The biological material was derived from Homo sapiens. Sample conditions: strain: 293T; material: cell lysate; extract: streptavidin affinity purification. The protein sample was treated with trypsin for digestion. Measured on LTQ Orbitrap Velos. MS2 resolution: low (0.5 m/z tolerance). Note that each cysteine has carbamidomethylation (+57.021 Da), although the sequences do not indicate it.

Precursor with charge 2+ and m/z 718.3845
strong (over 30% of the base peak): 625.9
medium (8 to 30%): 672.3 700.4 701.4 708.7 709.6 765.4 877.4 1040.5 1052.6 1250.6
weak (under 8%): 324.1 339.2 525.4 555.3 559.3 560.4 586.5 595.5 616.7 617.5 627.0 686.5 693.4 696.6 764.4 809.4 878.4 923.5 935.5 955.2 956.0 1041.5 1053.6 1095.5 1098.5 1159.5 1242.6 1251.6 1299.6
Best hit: GQPIYIQFSNHK[+4.0251]
How sure: medium, 70%
Neutral mass: 1434.754 Da
Fragment matches: 764.4 y6, 877.4 y7, 1040.5 y8, 1250.6 y10, 625.9 y10++, 559.3 b5, 672.3 b6, 709.6 p-H2O++, 878.4 y7 13C, 1041.5 y8 13C, 1251.6 y10 13C